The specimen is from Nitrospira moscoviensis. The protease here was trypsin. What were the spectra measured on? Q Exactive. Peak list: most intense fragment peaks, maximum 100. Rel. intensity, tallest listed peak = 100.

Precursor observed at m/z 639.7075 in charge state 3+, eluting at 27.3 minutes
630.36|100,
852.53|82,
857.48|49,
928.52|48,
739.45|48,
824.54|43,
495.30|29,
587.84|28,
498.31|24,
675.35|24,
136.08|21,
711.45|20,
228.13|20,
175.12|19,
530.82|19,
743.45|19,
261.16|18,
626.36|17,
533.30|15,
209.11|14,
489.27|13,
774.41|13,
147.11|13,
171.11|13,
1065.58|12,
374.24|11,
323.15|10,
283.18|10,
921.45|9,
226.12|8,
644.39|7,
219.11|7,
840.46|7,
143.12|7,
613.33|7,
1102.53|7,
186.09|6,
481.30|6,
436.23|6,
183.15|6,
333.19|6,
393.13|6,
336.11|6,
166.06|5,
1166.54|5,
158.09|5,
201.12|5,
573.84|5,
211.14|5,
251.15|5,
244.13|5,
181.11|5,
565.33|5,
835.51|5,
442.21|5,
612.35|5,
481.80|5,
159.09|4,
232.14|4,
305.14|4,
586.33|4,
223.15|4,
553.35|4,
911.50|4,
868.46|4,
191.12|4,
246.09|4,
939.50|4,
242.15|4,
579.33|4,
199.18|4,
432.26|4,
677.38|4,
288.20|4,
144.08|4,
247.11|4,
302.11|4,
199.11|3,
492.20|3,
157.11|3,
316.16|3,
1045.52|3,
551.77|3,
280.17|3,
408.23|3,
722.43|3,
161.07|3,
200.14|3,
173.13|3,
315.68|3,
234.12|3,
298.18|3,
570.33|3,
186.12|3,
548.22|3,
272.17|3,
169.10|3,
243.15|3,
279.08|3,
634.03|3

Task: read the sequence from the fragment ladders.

Charge 3+ and m/z 639.7075 put the neutral mass of the precursor at 1916.101 Da.

y ions, from the C-terminus, starting at water plus a proton (19.018):
y1 175.12: +156.10 = R
y2 232.14: +57.02 = G
y3 333.19: +101.05 = T
y4 432.26: +99.07 = V
y5 533.30: +101.04 = T
y6 630.36: +97.06 = P
y7 743.45: +113.09 = L/I
y8 857.48: +114.03 = N
y9 928.52: +71.04 = A
y10 1065.58: +137.06 = H
From the final y ion to the whole peptide (MH+): 851.53 = a stretch of undetermined residues

b ladder as read from the N-terminus, with a proton (1.007) as the base:
b? 498.31: +497.30 = a stretch of undetermined residues
b? 626.36: +128.05 = a mass that would fit Q, or A + G
b? 739.45: +113.09 = L/I
b? 852.53: +113.08 = L/I

These steps get as far as [gap 497.30][gap 128.05]LLHANLPTVTGR, leaving the gaps open. I and L are not distinguished.

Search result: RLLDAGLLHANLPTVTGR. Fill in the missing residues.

- RLLD: calculated 497.296, observed 497.30
- AG: calculated 128.059, observed 128.05
The peptide's calculated mass is 1916.096 Da.

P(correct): 0.99
Explained peaks: 157.11 [y1-H2O]; 158.09 [y1-NH3]; 173.13 [TV-CO internal]; 175.12 [y1]; 181.11 [HA-CO internal]; 183.15 [LP-CO internal]; 186.09 [AN internal]; 199.11 [PT internal]; 201.12 [TV internal]; 209.11 [HA internal]; 211.14 [LP internal]; 223.15 [LH-CO internal]; 232.14 [y2]; 242.15 [AGL internal]; 251.15 [LH internal]; 280.17 [PTV-H2O internal]; 298.18 [PTV internal]; 315.68 [y6++]; 316.16 [y3-NH3]; 323.15 [HAN internal]; 333.19 [y3]; 432.26 [y4]; 436.23 [LHAN internal]; 495.30 [b9++]; 498.31 [b4]; 530.82 [b10++]; 533.30 [y5]; 579.33 [b11-NH3++]; 587.84 [b11++]; 612.35 [y6-H2O]; 613.33 [y6-NH3]; 626.36 [b6]; 630.36 [y6]; 634.03 [parent-NH3+++]; 644.39 [b12++]; 711.45 [a7]; 722.43 [b7-NH3]; 739.45 [b7]; 743.45 [y7]; 824.54 [a8]; 835.51 [b8-NH3]; 840.46 [y8-NH3]; 852.53 [b8]; 857.48 [y8]; 911.50 [y9-NH3]; 928.52 [y9]; 1065.58 [y10]
Looks chimeric with: LGGMM[+15.9949]VWDLNK/2 at m/z 640.31, with 147.11 [y1]; 171.11 [b2]; 228.13 [b3]; 261.16 [y2]; 374.24 [y3]; 489.27 [y4]; 675.35 [y5]; 774.41 [y6]; 1166.54 [y10]